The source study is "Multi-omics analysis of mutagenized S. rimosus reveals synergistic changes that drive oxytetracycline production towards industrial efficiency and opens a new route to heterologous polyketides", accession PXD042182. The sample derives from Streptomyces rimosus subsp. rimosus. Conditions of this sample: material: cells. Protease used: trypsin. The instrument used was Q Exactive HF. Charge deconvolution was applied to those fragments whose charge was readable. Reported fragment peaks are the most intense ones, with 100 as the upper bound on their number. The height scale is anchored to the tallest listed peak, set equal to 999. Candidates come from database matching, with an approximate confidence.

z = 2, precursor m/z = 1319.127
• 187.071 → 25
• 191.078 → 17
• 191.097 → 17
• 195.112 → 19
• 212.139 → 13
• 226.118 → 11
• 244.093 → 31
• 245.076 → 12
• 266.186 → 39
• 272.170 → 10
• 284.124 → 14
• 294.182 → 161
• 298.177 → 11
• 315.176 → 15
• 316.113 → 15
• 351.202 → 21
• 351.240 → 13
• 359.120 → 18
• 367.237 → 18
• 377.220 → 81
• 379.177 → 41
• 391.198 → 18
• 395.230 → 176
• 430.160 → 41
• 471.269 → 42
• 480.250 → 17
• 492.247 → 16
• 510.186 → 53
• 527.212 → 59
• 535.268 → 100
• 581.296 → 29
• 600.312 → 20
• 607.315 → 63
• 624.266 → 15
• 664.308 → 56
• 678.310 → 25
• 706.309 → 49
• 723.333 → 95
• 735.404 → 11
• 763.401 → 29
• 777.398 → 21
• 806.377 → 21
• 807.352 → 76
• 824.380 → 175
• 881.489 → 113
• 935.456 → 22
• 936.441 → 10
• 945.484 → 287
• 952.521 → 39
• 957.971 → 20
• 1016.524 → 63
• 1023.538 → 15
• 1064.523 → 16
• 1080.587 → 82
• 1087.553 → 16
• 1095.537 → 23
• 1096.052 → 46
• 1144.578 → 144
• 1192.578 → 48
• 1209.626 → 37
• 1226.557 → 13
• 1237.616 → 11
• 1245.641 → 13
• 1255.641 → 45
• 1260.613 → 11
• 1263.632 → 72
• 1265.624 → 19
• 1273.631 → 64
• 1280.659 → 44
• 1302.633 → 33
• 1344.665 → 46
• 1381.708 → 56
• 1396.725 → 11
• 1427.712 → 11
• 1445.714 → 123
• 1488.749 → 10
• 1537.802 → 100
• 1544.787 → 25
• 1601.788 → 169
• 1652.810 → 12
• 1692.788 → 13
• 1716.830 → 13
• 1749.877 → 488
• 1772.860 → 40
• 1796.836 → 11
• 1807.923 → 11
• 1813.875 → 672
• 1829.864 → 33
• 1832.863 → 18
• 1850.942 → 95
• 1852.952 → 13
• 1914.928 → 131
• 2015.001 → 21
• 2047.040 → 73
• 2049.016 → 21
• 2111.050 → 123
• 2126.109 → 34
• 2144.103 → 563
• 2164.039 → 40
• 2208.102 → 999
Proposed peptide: ADENPPVTPDGVTAEGAAPAIEGVGM[+15.9949]R (very strong)
Theoretical neutral mass: 2636.2388 Da
Bonds covered: 21 of 26
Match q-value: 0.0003
Organism: Streptomyces rimosus
Precursor neutral mass: 2636.239 Da
Order taken from the database: A1-D2, P19-A20, G23-V24, G25-R27
Fragment annotation:
  187.071 b2
  195.112 internal PP
  244.093 internal EN
  245.076 internal DE
  294.182 internal PPV
  298.177 internal PVT
  315.176 y3-CH4SO
  316.113 b3
  359.120 internal DEN
  379.177 y3
  395.230 internal PPVT
  430.160 b4
  471.269 y5-CH4SO
  510.186 b5-NH3
  527.212 b5
  535.268 y5
  600.312 y6-CH4SO
  607.315 internal PPVTPD
  624.266 b6
  664.308 y6
  706.309 b7-NH3
  723.333 b7
  777.398 y7
  806.377 b8-H2O
  807.352 b8-NH3
  824.380 b8
  881.489 y9-CH4SO
  945.484 y9
  952.521 y10-CH4SO
  957.971 y20++
  1016.524 y10
  1080.587 y12-CH4SO
  1087.553 y11
  1095.537 y23-H2O++
  1096.052 y23-NH3++
  1144.578 y12
  1209.626 y13-CH4SO
  1273.631 y13
  1280.659 y14-CH4SO
  1344.665 y14
  1381.708 y15-CH4SO
  1427.712 y15-H2O
  1445.714 y15
  1537.802 y17-CH4SO
  1544.787 y16
  1601.788 y17
  1692.788 b18
  1716.830 y18
  1749.877 y19-CH4SO
  1796.836 y19-NH3
  1813.875 y19
  1850.942 y20-CH4SO
  1914.928 y20
  2047.040 y22-CH4SO
  2111.050 y22
  2144.103 y23-CH4SO
  2208.102 y23